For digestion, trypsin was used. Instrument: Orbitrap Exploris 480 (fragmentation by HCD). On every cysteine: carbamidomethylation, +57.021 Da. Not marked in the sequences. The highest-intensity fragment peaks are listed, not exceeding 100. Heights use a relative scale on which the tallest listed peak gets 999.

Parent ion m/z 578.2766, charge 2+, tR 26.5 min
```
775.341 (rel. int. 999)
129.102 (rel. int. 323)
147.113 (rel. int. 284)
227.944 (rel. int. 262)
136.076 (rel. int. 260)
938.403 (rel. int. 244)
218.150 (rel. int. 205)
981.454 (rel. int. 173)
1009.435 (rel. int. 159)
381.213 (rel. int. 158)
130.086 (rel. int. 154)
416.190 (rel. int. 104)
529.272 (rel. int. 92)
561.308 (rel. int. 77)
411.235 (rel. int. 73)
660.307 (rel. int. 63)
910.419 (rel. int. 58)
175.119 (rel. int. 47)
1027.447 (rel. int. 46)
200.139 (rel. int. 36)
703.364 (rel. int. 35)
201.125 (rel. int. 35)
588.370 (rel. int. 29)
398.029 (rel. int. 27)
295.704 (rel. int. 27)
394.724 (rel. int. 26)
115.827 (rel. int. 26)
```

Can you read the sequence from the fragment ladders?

The neutral mass calculated from the precursor m/z 578.2766 and charge 2+ is 1154.539 Da.

Reading from the C-terminal end, the y series starts at water plus a proton (19.018):
y1 147.113: +128.095 = K
y2 218.150: +71.037 = A
y3 381.213: +163.063 = Y
Step from the final y ion to the whole peptide (MH+): 774.33 = a gap that this step does not resolve

Starting from a proton (1.007), the b series reads from the N-terminus:
b(n) 416.190: +415.183 = a gap that this step does not resolve
b(n) 529.272: +113.082 = L/I
b(n) 660.307: +131.035 = M
b(n) 775.341: +115.034 = D
b(n) 938.403: +163.062 = Y
b(n) 1009.435: +71.032 = A
Going from the last b ion to the whole peptide (MH+ minus water): 128.10 = K

These singly charged ions give only part of the sequence: [gap 415.183]LMDYAK. Mass does not tell L from I, so L stands for either.

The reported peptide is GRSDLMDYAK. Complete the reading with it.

415.183: GRSD, 415.182 by calculation
Whole peptide: calculated 1154.539 Da, measured 1154.539.

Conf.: confident
Ions assigned: 147.113 is y1, 218.150 is y2, 381.213 is y3, 416.190 is b4, 529.272 is b5, 660.307 is b6, 775.341 is b7, 938.403 is b8, 1009.435 is b9, 129.102 is y1-H2O, 130.086 is y1-NH3, 200.139 is y2-H2O, 201.125 is y2-NH3, 136.076 is Imm-Y